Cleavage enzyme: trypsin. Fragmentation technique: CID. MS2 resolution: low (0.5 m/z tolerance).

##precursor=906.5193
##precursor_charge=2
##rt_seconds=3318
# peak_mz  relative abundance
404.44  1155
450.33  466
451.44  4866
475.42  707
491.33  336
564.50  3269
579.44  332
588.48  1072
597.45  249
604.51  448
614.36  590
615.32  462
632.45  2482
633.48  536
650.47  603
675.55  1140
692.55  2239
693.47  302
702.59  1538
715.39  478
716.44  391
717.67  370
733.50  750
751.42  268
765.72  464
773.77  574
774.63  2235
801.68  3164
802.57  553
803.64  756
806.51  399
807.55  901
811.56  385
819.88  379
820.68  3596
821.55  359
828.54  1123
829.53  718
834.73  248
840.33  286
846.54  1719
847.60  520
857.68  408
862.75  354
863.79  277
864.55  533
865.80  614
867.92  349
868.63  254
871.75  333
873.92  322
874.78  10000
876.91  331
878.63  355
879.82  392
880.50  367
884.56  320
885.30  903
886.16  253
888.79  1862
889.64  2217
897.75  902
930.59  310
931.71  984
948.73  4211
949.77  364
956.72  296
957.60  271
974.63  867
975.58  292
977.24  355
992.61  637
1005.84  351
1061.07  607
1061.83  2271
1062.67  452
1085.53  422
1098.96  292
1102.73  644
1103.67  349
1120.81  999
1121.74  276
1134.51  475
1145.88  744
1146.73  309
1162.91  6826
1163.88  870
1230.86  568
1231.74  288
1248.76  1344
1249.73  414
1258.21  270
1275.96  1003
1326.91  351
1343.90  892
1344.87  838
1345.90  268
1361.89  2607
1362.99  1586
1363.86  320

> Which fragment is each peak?
y(1) 451.44, y(2) 564.50, y(3) 692.55, y(4) 820.68, y(5) 948.73, y(6) 1061.83, y(7) 1162.91, y(8) 1275.96, y(9) 1362.99, y(11)^2 774.63, b(4) 450.33, b(6) 650.47, b(7) 751.42, b(8) 864.55, b(9) 992.61, b(10) 1120.81, b(11) 1248.76, b(12) 1361.89, y(3)-NH3 675.55, y(4)-NH3 803.64, y(5)-NH3 931.71, y(7)-NH3 1145.88, b(6)-H2O 632.45, b(7)-H2O 733.50, b(8)-H2O 846.54, b(9)-H2O 974.63, b(10)-H2O 1102.73, b(11)-H2O 1230.86, b(12)-H2O 1343.90, prec-H2O^2 897.75, y(3) 13C 693.47, y(4) 13C 821.55, y(5) 13C 949.77, y(6) 13C 1062.67, b(10) 13C 1121.74, y(7)-NH3 13C 1146.73, y(7) 13C 1163.88, b(11) 13C 1249.73, y(9) 13C 1363.86

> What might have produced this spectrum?
TYNASITLQQQLK(tmtpro) - secure, 99%

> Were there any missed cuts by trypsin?
Count: 0.

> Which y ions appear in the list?
y1, y2, y3, y4, y5, y6, y7, y8, y9 and y11.

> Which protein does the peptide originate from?
DNA topoisomerase 1 (TOP1, P11387), residues 591 to 603.